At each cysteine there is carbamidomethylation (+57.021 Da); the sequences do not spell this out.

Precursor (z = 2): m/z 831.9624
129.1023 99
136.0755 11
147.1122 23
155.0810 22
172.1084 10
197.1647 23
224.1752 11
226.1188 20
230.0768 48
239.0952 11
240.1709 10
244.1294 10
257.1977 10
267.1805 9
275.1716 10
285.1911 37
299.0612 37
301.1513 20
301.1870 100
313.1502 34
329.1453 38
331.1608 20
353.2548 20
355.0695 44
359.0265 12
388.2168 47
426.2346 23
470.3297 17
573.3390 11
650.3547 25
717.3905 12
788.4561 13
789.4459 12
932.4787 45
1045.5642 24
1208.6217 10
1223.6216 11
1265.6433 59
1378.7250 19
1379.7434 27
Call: (carb)-KILGYINTGKQEGAK (prob. 98%)
Molecular formula: C73H123N21O23; Error: +0.1 ppm; Bond coverage: 9 of 14
Matched peaks: 147.11 (y1) | 275.17 (y3) | 717.39 (y7) | 932.48 (y9) | 1045.56 (y10) | 1208.62 (y11) | 1265.64 (y12) | 1378.73 (y13) | 172.11 (b1) | 285.19 (b2) | 129.10 (y1-H2O) | 267.18 (b2-H2O) | 257.20 (a2) | 136.08 (imm. Y)

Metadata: The biological material was derived from Homo sapiens. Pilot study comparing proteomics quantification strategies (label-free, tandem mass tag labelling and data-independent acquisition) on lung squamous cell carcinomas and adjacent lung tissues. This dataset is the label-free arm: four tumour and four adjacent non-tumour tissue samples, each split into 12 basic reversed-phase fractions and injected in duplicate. Sample details: material: lung tissue; clinical group: adjacent non-tumor lung; method: label-free LC-MS/MS, Q Exactive, basic reversed-phase fractionation; fraction: bRPLC fraction 08. Protease: trypsin. Precursors were fragmented using HCD.